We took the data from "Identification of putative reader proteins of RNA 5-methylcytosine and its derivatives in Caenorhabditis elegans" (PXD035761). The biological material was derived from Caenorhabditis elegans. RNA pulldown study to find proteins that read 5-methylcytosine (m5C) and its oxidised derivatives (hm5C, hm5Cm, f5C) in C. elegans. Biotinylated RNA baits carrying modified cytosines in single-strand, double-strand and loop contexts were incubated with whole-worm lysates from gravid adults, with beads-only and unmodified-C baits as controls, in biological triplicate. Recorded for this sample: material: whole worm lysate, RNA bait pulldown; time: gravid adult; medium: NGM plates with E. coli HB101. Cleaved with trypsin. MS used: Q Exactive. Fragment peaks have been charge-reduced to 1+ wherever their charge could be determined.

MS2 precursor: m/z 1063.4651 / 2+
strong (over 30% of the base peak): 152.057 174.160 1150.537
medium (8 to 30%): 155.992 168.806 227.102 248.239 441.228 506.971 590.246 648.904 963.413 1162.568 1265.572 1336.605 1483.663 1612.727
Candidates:
- EASPEEFADGAETM[Oxidation]DELLR (prob. 0.90)
Modified residues: oxidation on M14
Molecular formula: C88H136N22O37S
Monoisotopic mass: 2124.9157 Da
Explained intensity: 29%
Organism: Caenorhabditis elegans
Matched peaks: 1150.537 (y10), 1265.572 (y11), 1336.605 (y12), 1483.663 (y13), 1612.727 (y14), 963.413 (y17++)